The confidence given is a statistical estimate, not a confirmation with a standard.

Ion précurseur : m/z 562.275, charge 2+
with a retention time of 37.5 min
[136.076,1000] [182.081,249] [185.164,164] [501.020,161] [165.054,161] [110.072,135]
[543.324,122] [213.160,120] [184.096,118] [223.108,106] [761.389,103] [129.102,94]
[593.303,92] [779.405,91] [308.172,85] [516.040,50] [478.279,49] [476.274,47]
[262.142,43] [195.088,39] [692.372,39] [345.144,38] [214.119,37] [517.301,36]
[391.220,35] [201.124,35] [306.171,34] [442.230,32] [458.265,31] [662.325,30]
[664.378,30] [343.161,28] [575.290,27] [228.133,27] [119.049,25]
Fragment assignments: [(182.081, "y1"), (345.144, "y2"), (308.172, "b3"), (478.279, "b5"), (593.303, "b6"), (692.372, "b7"), (779.405, "b8"), (575.290, "b6-H2O"), (761.389, "b8-H2O"), (664.378, "a7"), (195.088, "internal GH"), (110.072, "H immonium"), (136.076, "Y immonium")]
Possible identities:
1. LGHGLDVSYY - 0.99
Modifications: none
Molecular formula: C52H74N12O16
Monoisotopic mass: 1122.5346 Da
Intensity explained: 56%
Bonds covered: 6 of 9
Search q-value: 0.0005
Neutral mass: 1122.535 Da
Termini: one end was not made by the enzyme

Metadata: Digestion of the proteins employed trypsin. Data were collected on Q Exactive.